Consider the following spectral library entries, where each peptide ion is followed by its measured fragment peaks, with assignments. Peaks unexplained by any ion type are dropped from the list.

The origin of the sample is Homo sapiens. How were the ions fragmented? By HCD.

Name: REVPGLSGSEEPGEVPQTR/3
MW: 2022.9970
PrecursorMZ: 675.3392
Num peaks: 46
155.081 12 int PG
175.119 12 y1
187.071 5 int GE
199.071 7 int SE-H2O
217.081 6 int SE
226.118 8 int PQ
241.082 7 int EE-H2O
251.143 12 y4++
259.092 7 int EE
276.166 2 y2
284.123 23 int EPG
286.150 6 b2
327.164 2 int PQT
355.198 9 int PGLS
357.224 12 a3
361.202 2 b7-H2O++
370.208 4 b7++
383.189 11 int EVPG
385.219 28 b3
389.711 2 b8-H2O++
404.226 2 y3
433.229 3 b9-H2O++
442.234 27 b9++
484.251 12 y4-NH3
501.277 75 y4
539.292 15 b5
600.346 25 y5
624.380 10 a6
652.378 27 b6
711.418 4 a7
721.395 2 b7-H2O
729.391 10 y6
739.414 11 b7
786.408 32 y7
796.432 12 b8
855.468 3 a9
865.451 9 b9-H2O
883.461 100 b9
984.511 9 a10
994.494 5 b10-H2O
1012.504 30 b10
1113.552 21 a11
1123.527 2 b11-H2O
1124.524 3 b11-NH3
1141.544 36 b11
1424.666 2 b14
Certainty: 0.99